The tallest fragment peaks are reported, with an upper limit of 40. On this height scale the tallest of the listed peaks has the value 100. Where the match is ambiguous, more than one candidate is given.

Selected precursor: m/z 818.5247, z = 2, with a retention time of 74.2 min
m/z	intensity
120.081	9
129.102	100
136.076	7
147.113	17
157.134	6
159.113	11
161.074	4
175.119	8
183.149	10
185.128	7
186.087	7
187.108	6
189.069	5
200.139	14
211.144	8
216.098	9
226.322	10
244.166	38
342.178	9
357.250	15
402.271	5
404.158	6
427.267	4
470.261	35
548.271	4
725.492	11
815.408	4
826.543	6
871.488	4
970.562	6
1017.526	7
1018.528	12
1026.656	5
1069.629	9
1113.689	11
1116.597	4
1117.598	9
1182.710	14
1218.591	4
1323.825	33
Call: LAKPLSSLTPLILAAK - confident
Modified residues: none
Elemental formula: C77H138N18O20
Calculated monoisotopic mass: 1635.0335 Da
Bond coverage: 8 of 15
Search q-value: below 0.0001
Fragment matches:
120.081	9	none
129.102	100	y_1-H2O
136.076	7	none
147.113	17	y_1
157.134	6	a_2
159.113	11	none
161.074	4	none
175.119	8	none
183.149	10	none
185.128	7	b_2
186.087	7	none
187.108	6	none
189.069	5	none
200.139	14	y_2-H2O
211.144	8	none
216.098	9	none
226.322	10	none
244.166	38	none
342.178	9	none
357.250	15	none
402.271	5	y_4
404.158	6	none
427.267	4	none
470.261	35	none
548.271	4	none
725.492	11	y_7
815.408	4	none
826.543	6	y_8
871.488	4	none
970.562	6	none
1017.526	7	none
1018.528	12	none
1026.656	5	y_10
1069.629	9	none
1113.689	11	y_11
1116.597	4	none
1117.598	9	none
1182.710	14	none
1218.591	4	none
1323.825	33	y_13
Further peaks fit a co-eluting peptide: GVQGIIVVNTEGIPIK, 2+, precursor 818.99. Ions: b_4 (342.178), y_3 (357.250), y_8 (871.488), y_9 (970.562), y_10 (1069.629), y_11 (1182.710)

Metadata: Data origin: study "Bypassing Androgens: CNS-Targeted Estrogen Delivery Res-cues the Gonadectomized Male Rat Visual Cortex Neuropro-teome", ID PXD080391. The sample was taken from Rattus norvegicus. Sample details: strain: Brown Norway; material: visual cortex; treatment: orchiectomy. Proteins were subjected to digestion with trypsin. Instrument: Orbitrap Exploris 480.